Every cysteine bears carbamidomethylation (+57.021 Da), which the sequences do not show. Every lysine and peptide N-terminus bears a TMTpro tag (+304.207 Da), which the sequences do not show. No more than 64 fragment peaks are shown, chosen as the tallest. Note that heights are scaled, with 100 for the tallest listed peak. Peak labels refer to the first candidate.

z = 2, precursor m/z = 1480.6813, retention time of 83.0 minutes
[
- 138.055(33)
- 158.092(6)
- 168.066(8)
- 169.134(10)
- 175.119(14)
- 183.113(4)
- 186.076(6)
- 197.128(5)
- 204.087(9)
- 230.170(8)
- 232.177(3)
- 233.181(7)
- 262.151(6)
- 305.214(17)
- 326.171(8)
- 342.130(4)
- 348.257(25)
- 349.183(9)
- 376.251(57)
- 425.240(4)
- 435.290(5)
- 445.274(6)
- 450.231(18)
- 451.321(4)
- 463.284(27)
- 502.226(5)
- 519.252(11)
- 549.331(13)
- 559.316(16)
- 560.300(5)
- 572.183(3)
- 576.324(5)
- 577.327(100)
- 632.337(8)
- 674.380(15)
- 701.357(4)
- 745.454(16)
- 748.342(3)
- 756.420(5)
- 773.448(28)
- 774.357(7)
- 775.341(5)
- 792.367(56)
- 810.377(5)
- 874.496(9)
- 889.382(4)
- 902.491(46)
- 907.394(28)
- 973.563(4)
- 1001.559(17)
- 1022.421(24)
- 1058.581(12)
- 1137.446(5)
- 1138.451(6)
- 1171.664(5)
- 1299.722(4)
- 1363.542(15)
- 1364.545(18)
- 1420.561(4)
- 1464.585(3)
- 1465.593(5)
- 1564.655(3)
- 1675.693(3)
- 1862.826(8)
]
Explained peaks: y1-NH3 (158.092), int(PV-CO) (169.134), y1 (175.119), int(PV) (197.128), y2 (262.151), tag ion (305.214), int(PVE) (326.171), int(PED) (342.130), a1 (348.257), y3 (349.183), b1 (376.251), int(PVEV) (425.240), a2 (435.290), b2-H2O (445.274), y4 (450.231), b2 (463.284), y5-H3PO4 (519.252), a3 (549.331), b3-H2O (559.316), b3-NH3 (560.300), int(PEDDD) (572.183), b3 (577.327), y6-H3PO4 (632.337), b4 (674.380), a5 (745.454), b5-NH3 (756.420), b5 (773.448), y7-H3PO4 (792.367), a6 (874.496), b6 (902.491), y8-H3PO4 (907.394), a7 (973.563), b7 (1001.559), y9-H3PO4 (1022.421), b8 (1058.581), y10-H3PO4 (1137.446), y10-H3PO4 isotope (1138.451), b9 (1171.664), b10 (1299.722), y12-H3PO4 (1363.542), y12-H3PO4 isotope (1364.545), y13-H3PO4 (1464.585), y13-H3PO4 isotope (1465.593)
Ranking:
  ASNPVEVGIQVTPEDDDCLS(ph)TSSR | firm
Modifications: phosphorylation on S20
Formula: C112[13C]7H196N31[15N]2O50PS
Calculated monoisotopic mass: 2959.3443 Da
Error: +1.3 ppm
Intensity explained: 83%
From protein: BCL11 transcription factor A (Bcl11a, Q9QYE3)
Species: Mus musculus
Observed mass: 2959.348 Da

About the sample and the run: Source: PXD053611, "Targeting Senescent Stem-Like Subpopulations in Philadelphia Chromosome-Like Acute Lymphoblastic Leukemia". The sample analysed here came from Mus musculus. The sample: run type: fraction series; material: leukemia cells from xenograft; health: CRLF2-rearranged Ph-like B-cell acute lymphoblastic leukemia; treatment: ruxolitinib in vivo; extract: TiO2 phosphopeptide enrichment; mixed channels: ruxolitinib 0, 3, 7, 28, 56 days in two xenograft models; fraction: 18. Digestion protease: trypsin. Fragmentation: HCD; instrument: Q Exactive HF.